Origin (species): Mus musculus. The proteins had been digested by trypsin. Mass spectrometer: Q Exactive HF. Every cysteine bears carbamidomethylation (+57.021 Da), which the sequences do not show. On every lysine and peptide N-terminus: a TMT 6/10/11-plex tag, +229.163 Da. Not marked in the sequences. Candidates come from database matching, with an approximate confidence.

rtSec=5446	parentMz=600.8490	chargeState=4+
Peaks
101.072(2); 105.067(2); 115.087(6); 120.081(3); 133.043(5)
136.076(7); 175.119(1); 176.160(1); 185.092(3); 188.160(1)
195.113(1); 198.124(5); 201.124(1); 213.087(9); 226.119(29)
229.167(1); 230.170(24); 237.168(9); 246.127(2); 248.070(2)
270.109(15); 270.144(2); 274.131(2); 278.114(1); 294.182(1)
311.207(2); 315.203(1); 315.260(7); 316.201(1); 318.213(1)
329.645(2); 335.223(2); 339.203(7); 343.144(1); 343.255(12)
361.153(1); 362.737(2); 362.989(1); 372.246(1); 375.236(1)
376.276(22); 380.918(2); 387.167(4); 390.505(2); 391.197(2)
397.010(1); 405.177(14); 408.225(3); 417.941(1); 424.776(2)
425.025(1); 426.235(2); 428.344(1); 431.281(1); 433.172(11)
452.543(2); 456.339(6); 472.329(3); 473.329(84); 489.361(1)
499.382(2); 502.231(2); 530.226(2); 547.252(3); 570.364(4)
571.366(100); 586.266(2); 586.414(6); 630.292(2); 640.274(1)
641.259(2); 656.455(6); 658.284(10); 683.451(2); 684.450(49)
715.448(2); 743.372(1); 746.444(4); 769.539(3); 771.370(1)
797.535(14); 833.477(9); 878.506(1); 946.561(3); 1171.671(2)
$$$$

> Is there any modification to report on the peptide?
None to report.

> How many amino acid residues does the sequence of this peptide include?
Residue count: 17.

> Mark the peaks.
y1 376.276; y2 473.329; y2^2 237.168; y3 586.414; y4 746.444; y5 833.477; y6 946.561; y8 1171.671; b1 343.255; b2 456.339; b3 571.366; b4 684.450; b5 797.535; a1 315.260; a2 428.344; a4 656.455; a5 769.539; PD-28 internal 185.092; PQ-28 internal 198.124; IS internal 201.124; PD internal 213.087; PQ internal 226.119; SC internal 248.070; PDG internal 270.109; PQI internal 339.203; ISC-18 internal 343.144; ISC internal 361.153; PQIS internal 426.235; PDGY internal 433.172; PDGYP internal 530.226; PQISC internal 586.266; PDGYPQ internal 658.284; Q immonium 101.072; C(cam) immonium 133.043; Y immonium 136.076; cleaved tag 230.170

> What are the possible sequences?
IIDLIPDGYPQISCLPK
Confidence: very high

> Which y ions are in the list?
y1, y2, y3, y4, y5, y6 and y8.